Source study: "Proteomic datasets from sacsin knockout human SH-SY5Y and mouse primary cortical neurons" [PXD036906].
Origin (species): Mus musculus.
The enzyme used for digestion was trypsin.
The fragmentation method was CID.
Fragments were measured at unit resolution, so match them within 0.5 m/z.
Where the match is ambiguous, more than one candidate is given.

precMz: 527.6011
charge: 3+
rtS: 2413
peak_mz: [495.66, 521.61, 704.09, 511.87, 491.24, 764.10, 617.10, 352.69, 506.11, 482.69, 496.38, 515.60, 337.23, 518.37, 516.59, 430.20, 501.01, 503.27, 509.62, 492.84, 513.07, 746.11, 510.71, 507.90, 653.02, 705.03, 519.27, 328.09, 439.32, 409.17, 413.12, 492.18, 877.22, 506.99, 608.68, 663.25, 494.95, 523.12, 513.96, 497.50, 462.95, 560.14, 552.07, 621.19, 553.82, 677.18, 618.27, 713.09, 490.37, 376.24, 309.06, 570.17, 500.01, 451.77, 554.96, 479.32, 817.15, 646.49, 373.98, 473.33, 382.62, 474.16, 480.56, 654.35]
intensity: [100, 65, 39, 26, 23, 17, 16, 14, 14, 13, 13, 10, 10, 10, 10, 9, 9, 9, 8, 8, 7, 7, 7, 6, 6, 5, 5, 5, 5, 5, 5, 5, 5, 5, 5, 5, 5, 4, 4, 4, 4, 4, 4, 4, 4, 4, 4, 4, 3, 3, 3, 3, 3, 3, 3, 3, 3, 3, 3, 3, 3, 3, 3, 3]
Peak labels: 413.12: y3 +HTR; 560.14: y4 +F; 617.10: y5 +G; 704.09: y6 +S; 352.69: y6++; 817.15: y7 +L; 503.27: b2 +(+229.16)-C(+57.02)I; 663.25: b3 +C(+57.02); 764.10: b4 +T; 877.22: b5 +L; 482.69: b6++ +S; 430.20: b5-H2O++; 521.61: p-H2O+++; 618.27: y5 13C; 705.03: y6 13C
Assignment: (+229.16)-C(+57.02)IC(+57.02)TLSGFHTR
Posterior probability: 99%
Error: +0.8 ppm
Bond coverage: 7 of 10
Protein match: Probable cytosolic iron-sulfur protein assembly protein CIAO1 (Ciao1, Q99KN2)
Location: 243-253
Neutral mass: 1579.781 Da